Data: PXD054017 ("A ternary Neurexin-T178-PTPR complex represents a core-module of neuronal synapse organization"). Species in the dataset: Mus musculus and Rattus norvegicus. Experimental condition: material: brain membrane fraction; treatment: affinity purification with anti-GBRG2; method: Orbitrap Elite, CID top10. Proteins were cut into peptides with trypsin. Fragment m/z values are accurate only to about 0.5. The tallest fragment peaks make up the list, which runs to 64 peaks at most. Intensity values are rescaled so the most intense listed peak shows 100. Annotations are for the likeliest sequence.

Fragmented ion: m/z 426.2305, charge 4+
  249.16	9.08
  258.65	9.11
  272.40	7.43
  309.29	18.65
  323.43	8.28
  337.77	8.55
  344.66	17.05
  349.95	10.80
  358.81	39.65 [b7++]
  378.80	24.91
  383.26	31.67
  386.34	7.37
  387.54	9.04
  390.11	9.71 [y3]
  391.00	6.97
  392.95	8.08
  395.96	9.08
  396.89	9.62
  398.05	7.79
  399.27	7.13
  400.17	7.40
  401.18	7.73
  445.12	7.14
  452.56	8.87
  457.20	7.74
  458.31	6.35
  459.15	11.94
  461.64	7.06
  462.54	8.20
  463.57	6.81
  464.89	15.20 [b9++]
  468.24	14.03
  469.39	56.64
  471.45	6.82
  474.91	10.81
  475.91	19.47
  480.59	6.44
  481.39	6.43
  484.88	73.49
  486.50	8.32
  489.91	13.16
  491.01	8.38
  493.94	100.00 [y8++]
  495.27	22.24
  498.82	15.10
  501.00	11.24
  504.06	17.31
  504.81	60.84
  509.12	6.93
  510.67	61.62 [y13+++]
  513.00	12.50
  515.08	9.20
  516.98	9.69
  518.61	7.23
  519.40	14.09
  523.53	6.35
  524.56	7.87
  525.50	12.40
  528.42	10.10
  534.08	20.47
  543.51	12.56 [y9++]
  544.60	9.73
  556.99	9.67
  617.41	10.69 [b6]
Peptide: TAHGHLVPDRIDKDK
ID confidence: confident
Competing matches: none close
Molecular formula: C73H120N24O23 | Calculated monoisotopic mass: 1700.8958 Da | Mass error: -1.7 ppm | Cleavages seen: 5 of 14 | Neutral mass: 1700.893 Da | Stretches of unproven order: T1-A2, H3-L6, P8-D9, R10-D12, K13-K15